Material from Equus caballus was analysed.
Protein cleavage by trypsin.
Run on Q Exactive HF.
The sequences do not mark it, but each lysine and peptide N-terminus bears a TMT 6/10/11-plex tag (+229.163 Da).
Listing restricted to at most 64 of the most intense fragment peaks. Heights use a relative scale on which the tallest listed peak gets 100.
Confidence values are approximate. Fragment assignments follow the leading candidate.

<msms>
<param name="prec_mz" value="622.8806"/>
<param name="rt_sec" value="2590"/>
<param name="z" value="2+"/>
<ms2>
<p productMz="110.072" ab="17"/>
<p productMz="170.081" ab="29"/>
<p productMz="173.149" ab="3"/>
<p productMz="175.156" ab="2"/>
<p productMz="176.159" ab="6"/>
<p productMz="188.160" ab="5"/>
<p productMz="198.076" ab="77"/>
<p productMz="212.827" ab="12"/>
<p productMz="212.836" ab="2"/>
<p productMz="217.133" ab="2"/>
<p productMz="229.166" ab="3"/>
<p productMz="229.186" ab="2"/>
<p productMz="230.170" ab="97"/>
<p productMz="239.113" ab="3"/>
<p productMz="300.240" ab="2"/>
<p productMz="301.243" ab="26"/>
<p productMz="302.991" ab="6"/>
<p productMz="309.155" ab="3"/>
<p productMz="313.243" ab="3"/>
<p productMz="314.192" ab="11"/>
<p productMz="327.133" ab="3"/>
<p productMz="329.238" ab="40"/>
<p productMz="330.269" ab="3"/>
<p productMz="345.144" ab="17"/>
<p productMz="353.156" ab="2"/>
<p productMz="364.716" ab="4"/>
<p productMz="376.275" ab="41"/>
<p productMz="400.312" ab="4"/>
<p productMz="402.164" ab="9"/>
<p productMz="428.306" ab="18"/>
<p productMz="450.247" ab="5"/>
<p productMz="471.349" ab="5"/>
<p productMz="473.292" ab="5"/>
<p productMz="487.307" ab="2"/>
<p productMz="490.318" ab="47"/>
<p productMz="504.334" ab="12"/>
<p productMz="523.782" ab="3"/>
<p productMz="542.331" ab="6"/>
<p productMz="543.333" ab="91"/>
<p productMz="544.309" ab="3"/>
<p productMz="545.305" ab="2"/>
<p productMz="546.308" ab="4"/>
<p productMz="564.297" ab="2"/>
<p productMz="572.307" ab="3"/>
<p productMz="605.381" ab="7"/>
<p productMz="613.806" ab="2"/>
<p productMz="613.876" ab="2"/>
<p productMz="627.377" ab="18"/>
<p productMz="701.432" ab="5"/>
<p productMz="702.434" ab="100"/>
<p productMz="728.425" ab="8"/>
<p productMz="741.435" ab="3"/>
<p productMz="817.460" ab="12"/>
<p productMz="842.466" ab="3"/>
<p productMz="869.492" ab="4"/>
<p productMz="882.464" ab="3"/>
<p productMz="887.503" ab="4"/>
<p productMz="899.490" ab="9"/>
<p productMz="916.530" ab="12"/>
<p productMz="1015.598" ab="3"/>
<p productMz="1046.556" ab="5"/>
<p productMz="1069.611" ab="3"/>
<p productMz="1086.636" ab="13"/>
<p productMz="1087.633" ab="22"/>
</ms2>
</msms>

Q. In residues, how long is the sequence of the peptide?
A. 7 residues in total.

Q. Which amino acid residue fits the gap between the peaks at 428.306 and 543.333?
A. A residue mass of 115.027, that of aspartate (D), matches the observed gap of 115.027.

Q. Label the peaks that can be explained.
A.
376.28  y1
504.33  y2
605.38  y3
702.43  y4
817.46  y5
916.53  y6
329.24  b1
428.31  b2
543.33  b3
741.44  b5
869.49  b6
487.31  y2-NH3
301.24  a1
400.31  a2
613.88  prec-H2O(2+)
230.17  whole tag

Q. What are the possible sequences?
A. VVDPTQK
Assignment confidence: 99%

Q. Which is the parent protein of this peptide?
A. Alpha-1-antiproteinase 2 (P38029), residues 415 to 421 (shared; other genes: 14).